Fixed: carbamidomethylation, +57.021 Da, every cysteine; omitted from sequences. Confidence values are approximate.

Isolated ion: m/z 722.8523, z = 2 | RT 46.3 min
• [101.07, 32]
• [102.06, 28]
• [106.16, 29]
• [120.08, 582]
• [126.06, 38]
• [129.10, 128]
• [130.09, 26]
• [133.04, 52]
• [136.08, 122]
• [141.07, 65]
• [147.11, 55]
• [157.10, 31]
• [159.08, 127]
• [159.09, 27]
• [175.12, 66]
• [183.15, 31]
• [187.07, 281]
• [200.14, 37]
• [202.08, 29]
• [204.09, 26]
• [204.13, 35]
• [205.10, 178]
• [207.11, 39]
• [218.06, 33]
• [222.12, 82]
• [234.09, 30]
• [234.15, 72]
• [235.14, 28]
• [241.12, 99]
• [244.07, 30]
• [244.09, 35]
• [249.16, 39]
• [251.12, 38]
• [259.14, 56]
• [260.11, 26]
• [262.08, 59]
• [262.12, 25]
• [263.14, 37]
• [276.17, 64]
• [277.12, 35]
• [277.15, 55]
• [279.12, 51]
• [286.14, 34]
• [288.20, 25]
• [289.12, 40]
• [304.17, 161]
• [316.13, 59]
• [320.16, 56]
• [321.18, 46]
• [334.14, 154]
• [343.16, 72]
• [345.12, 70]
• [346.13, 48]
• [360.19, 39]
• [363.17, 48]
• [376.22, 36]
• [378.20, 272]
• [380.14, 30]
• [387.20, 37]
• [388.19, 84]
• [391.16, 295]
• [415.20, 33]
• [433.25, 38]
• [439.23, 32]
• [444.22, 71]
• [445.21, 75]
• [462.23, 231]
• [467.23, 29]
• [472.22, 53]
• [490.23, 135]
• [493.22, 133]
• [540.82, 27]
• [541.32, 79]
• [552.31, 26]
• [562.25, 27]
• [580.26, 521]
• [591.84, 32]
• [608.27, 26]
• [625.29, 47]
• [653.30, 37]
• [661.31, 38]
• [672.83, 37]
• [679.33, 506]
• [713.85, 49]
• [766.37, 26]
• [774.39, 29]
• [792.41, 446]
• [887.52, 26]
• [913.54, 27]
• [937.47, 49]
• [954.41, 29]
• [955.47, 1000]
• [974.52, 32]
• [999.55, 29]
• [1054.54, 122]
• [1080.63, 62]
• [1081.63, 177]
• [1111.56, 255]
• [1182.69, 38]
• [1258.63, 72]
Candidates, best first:
1. GEFGVYLVSDGSSK - 99%
Mods: none
Formula: C64H97N15O23
Precursor error: +1.3 ppm
Matched intensity: 72%
Backbone bonds with an ion: 12 of 13
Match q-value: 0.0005
Source protein: Complex I-49kD (PSYICH_LOCUS192, A0A9P0CHT5)
Position in protein: 407-420
Neutral mass: 1443.690 Da
Marked peaks: 102.06 [Imm-E], 120.08 [Imm-F], 129.10 [y1-H2O], 130.09 [y1-NH3], 136.08 [Imm-Y], 147.11 [y1], 157.10 [internal-GV], 159.08 [a2], 187.07 [b2], 205.10 [internal-FG], 234.15 [y2], 235.14 [internal-VY-CO], 249.16 [internal-YL-CO], 263.14 [internal-VY], 277.12 [internal-EF], 277.15 [internal-YL], 304.17 [internal-FGV], 316.13 [b3-H2O], 320.16 [internal-GVY], 321.18 [y3], 334.14 [b3], 360.19 [y4-H2O], 376.22 [internal-VYL], 378.20 [y4], 391.16 [b4], 462.23 [a5], 467.23 [internal-FGVY], 472.22 [b5-H2O], 490.23 [b5], 493.22 [y5], 562.25 [y6-H2O], 580.26 [y6], 653.30 [b6], 661.31 [y7-H2O], 679.33 [y7], 713.85 [parent-H2O 2+], 766.37 [b7], 792.41 [y8], 937.47 [y9-H2O], 955.47 [y9], 1054.54 [y10], 1111.56 [y11], 1258.63 [y12]

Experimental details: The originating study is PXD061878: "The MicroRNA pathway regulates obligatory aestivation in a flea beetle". Sample origin: Psylliodes chrysocephalus. Experimental condition: material: whole body, adult females (pool of 4). The proteins had been digested by trypsin. Run on Q Exactive, fragmented with HCD.